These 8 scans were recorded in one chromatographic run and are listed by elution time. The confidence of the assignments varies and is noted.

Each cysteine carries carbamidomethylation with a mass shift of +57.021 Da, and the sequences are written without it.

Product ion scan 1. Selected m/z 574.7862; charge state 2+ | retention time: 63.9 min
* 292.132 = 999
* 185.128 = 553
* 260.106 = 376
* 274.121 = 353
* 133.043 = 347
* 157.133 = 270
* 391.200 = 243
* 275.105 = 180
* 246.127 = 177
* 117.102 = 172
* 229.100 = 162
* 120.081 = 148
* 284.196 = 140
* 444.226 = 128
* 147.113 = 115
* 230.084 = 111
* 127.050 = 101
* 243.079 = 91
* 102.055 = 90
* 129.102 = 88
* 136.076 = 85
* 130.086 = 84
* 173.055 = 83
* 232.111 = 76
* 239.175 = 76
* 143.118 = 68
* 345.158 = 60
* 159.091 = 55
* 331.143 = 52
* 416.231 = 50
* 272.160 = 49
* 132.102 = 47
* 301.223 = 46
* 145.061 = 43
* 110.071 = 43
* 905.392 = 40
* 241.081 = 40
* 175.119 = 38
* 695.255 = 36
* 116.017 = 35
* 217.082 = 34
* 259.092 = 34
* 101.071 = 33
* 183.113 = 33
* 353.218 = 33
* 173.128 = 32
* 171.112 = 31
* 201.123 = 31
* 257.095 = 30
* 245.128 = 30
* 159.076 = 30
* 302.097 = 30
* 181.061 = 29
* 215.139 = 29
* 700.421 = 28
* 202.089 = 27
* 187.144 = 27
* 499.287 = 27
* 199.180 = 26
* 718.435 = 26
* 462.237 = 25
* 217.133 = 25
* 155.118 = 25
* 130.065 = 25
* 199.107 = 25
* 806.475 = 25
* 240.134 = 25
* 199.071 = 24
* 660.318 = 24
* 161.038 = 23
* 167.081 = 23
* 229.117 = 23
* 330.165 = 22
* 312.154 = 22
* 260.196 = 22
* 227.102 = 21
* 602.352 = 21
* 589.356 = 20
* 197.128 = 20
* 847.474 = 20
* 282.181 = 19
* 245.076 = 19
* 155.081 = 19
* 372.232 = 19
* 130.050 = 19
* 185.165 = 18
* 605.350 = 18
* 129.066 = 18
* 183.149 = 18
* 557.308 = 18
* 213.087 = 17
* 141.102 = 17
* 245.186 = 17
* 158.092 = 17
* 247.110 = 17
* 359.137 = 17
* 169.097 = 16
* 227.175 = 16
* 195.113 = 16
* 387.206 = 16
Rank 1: no reliable match
Measured neutral mass: 1147.558 Da

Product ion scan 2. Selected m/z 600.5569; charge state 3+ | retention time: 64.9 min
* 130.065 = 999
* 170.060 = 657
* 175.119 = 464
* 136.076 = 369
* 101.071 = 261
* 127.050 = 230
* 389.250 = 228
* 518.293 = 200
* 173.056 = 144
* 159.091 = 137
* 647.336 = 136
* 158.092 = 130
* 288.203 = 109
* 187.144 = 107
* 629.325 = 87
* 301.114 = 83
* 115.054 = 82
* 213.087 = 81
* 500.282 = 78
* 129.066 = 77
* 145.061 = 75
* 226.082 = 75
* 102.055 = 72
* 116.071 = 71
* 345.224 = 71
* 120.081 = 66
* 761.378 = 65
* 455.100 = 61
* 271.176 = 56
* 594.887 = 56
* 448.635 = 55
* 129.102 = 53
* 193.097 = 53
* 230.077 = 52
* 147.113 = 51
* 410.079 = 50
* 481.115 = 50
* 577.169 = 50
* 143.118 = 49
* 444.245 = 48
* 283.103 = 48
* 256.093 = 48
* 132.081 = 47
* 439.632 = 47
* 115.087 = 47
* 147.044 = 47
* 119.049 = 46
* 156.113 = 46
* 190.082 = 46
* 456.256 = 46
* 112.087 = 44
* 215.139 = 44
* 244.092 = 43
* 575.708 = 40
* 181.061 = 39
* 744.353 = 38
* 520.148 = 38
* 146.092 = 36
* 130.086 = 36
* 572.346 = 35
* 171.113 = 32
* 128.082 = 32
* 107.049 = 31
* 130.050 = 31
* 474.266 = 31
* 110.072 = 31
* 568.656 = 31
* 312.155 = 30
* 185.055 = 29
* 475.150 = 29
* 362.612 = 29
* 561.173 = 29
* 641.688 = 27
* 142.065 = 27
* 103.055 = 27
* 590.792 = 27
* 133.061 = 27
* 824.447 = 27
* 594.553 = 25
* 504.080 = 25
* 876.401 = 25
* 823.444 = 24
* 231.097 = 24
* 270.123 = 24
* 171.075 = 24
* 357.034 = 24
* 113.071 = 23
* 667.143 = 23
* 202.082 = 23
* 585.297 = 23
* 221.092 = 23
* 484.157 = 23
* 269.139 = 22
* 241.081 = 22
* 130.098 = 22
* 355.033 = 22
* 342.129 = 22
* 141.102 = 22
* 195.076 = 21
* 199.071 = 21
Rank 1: no peptide assigned
Measured neutral mass: 1798.649 Da

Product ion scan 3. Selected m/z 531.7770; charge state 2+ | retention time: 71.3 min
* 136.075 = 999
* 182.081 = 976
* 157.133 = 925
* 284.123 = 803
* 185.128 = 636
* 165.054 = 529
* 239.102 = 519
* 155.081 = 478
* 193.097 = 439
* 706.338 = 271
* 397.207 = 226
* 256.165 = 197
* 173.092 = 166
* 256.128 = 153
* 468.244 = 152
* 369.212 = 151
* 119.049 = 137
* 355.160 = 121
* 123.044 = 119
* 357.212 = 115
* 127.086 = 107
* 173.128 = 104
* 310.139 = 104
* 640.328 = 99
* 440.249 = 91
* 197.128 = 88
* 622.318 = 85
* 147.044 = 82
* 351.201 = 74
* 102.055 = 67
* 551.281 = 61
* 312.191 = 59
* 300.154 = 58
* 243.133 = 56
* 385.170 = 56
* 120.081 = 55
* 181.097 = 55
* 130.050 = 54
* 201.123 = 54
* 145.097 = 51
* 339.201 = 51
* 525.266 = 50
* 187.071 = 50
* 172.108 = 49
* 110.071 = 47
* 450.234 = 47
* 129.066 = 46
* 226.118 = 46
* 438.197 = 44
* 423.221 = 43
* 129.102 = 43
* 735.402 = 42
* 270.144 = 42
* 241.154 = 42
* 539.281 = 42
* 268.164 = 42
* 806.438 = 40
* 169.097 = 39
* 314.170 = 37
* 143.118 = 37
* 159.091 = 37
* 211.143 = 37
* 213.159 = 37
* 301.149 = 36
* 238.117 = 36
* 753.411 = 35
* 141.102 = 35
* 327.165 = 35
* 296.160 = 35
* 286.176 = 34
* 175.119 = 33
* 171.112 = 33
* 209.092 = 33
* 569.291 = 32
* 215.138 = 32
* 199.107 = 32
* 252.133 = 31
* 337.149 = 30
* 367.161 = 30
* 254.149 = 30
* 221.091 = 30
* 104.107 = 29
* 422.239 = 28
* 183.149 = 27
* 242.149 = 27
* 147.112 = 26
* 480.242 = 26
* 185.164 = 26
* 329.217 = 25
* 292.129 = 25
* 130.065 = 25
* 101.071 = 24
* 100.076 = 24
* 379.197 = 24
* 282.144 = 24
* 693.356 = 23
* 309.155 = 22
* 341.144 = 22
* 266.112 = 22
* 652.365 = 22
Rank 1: no confident match
Measured neutral mass: 1061.539 Da

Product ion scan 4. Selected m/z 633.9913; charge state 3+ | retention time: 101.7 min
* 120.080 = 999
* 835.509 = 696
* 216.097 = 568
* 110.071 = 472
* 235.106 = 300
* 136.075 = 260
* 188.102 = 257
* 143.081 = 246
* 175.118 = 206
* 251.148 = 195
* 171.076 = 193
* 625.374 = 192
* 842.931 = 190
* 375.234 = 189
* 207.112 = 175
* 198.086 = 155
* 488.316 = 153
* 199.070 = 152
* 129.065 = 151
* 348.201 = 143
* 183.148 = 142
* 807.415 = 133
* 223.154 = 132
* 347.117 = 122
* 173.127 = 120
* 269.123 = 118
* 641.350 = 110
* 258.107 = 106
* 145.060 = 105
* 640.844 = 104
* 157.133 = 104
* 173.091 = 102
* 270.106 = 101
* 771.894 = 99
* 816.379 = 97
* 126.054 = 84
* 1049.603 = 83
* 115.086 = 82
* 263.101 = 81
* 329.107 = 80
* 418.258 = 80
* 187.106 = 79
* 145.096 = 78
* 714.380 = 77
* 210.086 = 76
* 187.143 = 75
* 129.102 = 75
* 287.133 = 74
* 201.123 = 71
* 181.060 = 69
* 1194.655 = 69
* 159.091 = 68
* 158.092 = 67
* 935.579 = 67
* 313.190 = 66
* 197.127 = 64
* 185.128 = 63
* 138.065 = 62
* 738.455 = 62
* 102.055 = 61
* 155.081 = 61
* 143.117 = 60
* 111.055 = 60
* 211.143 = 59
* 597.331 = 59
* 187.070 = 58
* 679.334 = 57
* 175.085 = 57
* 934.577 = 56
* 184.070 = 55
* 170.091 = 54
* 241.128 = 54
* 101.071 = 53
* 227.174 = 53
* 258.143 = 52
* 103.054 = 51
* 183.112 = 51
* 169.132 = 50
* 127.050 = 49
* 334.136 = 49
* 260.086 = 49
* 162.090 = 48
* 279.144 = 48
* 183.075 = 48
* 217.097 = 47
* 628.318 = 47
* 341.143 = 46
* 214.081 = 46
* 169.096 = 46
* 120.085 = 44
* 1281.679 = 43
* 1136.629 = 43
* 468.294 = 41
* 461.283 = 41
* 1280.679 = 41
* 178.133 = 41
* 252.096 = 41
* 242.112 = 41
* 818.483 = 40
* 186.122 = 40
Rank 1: no confident match
Measured neutral mass: 1898.952 Da

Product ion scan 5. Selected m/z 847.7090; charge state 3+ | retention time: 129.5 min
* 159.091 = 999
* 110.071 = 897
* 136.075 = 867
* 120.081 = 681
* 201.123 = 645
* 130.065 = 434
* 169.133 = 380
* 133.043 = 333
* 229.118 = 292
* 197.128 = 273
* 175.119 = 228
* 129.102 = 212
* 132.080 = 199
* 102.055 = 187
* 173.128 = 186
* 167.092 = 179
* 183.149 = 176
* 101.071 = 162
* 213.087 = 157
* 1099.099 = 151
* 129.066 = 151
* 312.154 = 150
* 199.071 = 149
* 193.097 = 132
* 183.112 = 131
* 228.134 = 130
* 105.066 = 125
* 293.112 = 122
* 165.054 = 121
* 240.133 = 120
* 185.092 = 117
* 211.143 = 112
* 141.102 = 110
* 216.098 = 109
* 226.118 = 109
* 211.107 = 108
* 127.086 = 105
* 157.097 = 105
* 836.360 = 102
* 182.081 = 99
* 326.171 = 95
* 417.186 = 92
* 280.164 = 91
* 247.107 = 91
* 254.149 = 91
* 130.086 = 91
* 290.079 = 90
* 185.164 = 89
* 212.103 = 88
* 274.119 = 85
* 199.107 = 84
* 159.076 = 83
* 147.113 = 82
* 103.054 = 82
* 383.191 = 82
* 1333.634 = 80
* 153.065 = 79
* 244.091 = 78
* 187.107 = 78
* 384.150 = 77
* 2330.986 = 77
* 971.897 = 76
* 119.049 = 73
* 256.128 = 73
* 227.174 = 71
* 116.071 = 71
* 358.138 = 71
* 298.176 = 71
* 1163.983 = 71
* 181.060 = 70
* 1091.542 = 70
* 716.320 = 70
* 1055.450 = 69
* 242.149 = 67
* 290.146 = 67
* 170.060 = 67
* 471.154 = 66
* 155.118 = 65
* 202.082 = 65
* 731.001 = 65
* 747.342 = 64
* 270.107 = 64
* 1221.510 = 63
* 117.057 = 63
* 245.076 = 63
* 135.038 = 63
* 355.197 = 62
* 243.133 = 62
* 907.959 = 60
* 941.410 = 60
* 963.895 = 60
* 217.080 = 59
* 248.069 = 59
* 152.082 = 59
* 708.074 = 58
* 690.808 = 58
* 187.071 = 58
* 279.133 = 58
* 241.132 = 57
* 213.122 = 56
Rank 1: unassigned
Measured neutral mass: 2540.105 Da

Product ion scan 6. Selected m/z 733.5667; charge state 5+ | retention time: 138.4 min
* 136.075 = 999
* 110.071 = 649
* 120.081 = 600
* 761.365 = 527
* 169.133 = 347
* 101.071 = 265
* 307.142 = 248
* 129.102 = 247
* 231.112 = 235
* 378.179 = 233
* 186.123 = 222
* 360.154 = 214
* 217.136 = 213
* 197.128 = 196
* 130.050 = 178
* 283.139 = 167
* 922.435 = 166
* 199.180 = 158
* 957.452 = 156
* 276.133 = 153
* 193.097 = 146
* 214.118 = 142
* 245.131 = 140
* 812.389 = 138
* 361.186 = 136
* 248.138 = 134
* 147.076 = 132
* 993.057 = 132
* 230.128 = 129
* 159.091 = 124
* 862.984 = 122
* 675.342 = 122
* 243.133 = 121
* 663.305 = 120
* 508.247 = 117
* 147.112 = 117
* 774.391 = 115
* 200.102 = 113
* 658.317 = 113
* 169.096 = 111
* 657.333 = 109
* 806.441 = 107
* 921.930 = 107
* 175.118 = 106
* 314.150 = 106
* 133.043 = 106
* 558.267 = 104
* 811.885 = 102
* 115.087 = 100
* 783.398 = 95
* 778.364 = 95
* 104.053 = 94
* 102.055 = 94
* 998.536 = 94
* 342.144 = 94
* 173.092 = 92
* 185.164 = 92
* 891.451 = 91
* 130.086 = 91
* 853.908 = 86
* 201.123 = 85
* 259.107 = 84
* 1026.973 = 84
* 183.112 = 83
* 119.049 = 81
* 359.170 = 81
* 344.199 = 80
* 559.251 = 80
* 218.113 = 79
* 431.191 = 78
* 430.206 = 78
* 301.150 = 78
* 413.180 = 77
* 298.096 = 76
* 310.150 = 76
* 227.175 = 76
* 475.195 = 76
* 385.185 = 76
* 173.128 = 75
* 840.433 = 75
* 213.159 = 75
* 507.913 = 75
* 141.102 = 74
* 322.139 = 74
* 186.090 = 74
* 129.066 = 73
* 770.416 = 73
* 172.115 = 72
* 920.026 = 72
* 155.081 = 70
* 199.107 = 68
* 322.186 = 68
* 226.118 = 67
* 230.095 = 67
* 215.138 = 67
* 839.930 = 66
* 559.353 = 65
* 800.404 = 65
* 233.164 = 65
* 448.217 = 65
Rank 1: unidentified
Measured neutral mass: 3662.797 Da

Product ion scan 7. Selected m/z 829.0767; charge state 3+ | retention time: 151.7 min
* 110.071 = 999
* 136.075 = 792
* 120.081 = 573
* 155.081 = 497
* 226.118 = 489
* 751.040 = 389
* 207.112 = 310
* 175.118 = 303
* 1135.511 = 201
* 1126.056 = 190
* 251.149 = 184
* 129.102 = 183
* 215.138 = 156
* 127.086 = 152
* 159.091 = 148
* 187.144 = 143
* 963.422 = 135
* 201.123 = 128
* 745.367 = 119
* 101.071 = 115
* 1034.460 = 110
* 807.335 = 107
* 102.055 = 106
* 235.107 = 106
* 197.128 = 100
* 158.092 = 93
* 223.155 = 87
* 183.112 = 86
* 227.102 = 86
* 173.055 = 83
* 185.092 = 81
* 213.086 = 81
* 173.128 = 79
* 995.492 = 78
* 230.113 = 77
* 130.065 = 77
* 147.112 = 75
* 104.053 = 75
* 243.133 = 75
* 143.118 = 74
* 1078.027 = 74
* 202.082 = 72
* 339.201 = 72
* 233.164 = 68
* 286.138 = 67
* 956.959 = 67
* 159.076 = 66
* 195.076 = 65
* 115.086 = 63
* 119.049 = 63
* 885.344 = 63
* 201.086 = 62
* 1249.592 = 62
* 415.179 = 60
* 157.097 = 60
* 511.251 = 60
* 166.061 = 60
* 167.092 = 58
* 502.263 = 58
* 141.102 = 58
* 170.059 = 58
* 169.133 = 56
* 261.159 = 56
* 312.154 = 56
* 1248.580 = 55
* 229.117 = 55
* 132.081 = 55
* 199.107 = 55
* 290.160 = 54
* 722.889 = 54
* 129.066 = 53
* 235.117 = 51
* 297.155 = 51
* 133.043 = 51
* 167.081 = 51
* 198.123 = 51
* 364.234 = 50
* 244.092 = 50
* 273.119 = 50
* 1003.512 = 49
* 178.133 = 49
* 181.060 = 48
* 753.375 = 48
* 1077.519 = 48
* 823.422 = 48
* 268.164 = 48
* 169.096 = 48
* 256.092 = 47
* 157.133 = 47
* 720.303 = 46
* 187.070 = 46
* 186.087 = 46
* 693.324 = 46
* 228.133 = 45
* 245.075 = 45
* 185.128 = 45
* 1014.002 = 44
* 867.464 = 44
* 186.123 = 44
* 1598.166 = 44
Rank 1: AYPGALGDEILHLTAGVSNAMNDR, 90%
Error: +0.6 ppm | Intensity explained: 47% | Measured neutral mass: 2484.208 Da
Peak assignments:
102.055  imm. E
104.053  imm. M
110.071  imm. H
136.075  imm. Y
158.092  y1-NH3
175.118  y1
207.112  a2
226.118  int. PGA
228.133  int. AGV
230.113  int. TAG
235.107  b2
273.119  y2-NH3
286.138  int. LGD
339.201  int. PGAL
364.234  int. ILH
415.179  int. LGDE
511.251  int. PGALGD
693.324  y13²⁺
720.303  y6
751.040  y22³⁺
807.335  y7
956.959  y18²⁺
963.422  y9
1034.460  y10
1077.519  y21²⁺
1078.027  y21²⁺ iso1
1126.056  y22²⁺
1135.511  y11
1248.580  y12
1249.592  y12 iso1

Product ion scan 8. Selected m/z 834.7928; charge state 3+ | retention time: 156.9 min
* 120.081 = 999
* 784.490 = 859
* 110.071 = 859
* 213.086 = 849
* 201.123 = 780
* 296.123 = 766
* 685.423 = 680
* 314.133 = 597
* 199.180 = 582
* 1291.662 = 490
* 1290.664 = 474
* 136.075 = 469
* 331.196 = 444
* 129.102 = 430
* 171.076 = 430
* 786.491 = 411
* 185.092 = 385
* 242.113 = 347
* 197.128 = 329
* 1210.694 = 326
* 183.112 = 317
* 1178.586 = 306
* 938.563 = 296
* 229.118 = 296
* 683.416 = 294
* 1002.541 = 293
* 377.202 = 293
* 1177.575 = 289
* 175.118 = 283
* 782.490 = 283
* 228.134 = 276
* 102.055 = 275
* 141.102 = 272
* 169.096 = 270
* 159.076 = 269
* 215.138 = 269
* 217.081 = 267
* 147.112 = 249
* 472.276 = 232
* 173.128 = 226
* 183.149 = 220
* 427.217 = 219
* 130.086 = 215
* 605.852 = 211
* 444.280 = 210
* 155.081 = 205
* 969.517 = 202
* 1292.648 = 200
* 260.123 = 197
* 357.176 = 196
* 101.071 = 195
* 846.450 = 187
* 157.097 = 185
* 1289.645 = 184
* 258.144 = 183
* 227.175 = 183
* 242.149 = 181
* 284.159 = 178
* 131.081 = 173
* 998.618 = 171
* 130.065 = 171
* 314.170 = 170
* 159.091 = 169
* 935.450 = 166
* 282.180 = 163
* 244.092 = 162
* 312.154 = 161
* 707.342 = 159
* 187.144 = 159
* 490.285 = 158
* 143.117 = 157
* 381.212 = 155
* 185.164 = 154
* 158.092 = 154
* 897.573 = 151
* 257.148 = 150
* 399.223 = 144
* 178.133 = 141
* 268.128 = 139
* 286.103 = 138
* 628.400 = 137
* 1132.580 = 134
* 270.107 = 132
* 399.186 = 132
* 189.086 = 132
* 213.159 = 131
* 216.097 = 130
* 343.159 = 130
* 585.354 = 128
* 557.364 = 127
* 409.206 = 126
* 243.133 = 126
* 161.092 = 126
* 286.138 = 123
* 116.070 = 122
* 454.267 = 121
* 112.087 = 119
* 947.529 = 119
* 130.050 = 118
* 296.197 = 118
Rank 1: TSAVLLSDTVLISAEGVNEILTEK, 90%
Error: +3.6 ppm | Intensity explained: 18% | Protein's organism: Brugia malayi | Measured neutral mass: 2501.357 Da
Peak assignments:
102.055  imm. E
129.102  y1-H2O
130.086  y1-NH3
147.112  y1
161.092  a2
171.076  b2-H2O
189.086  b2
242.113  b3-H2O
258.144  y2-H2O
260.123  b3
377.202  y3
444.280  a5
454.267  b5-H2O
472.276  b5
490.285  y4
557.364  a6
585.354  b6
846.450  y7
969.517  b10-H2O
1002.541  y9
1289.645  y12

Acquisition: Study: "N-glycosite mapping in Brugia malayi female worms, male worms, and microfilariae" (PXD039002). Sample from Brugia malayi. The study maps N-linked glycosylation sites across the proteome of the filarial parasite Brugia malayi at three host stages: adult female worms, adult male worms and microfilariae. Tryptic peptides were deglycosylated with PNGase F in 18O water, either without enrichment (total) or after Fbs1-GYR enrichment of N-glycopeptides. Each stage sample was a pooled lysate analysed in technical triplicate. Experimental condition: material: microfilariae; time: microfilariae; treatment: PNGase F deglycosylation in 18O water; extract: total tryptic peptides (no enrichment). Cleavage enzyme: trypsin. Acquired on Q Exactive with HCD.